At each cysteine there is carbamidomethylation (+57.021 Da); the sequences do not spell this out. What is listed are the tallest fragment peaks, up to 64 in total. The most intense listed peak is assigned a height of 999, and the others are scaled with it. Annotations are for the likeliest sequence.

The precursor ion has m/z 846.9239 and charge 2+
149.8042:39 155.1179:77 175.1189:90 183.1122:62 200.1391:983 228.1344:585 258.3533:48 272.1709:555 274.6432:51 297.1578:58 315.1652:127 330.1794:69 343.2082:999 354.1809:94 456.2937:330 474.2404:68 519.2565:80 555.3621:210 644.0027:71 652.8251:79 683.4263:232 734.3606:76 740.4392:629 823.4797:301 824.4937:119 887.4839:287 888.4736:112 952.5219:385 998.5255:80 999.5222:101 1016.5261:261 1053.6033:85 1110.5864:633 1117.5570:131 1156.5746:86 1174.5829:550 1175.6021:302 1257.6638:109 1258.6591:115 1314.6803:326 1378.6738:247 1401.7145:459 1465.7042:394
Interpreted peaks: {"175.1189": "y1", "200.1391": "a2", "228.1344": "b2", "272.1709": "y2", "297.1578": "b3-H2O", "315.1652": "b3", "343.2082": "y3", "354.1809": "b4-H2O", "456.2937": "y4", "519.2565": "b5", "555.3621": "y5", "652.8251": "y13-NH3^2", "683.4263": "y7", "740.4392": "y8", "823.4797": "y9-CH4SO", "887.4839": "y9", "952.5219": "y10-CH4SO", "1016.5261": "y10", "1110.5864": "y12-CH4SO", "1117.5570": "y11", "1156.5746": "y12-H2O", "1174.5829": "y12", "1257.6638": "y13-CH4SO", "1258.6591": "y13-CH4SO M+1", "1314.6803": "y14-CH4SO", "1378.6738": "y14", "1401.7145": "y15-CH4SO", "1465.7042": "y15"}
Candidates: {"NISGFGTEM(ox)GGAVIAPR": 0.99}
Formula: C72H117N21O24S; Monoisotopic mass: 1691.8301 Da; Precursor mass error: +1.9 ppm; Share of listed intensity explained: 87%; Species: Bdellovibrio bacteriovorus; Neutral mass: 1691.833 Da

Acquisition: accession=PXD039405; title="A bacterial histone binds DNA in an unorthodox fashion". Recorded for this sample: organism: Bdellovibrio bacteriovorus; material: cells; extract: whole cell extract; method: Q Exactive, HCD, 120 min gradient. Proteins were subjected to digestion with trypsin. Precursors were fragmented using HCD.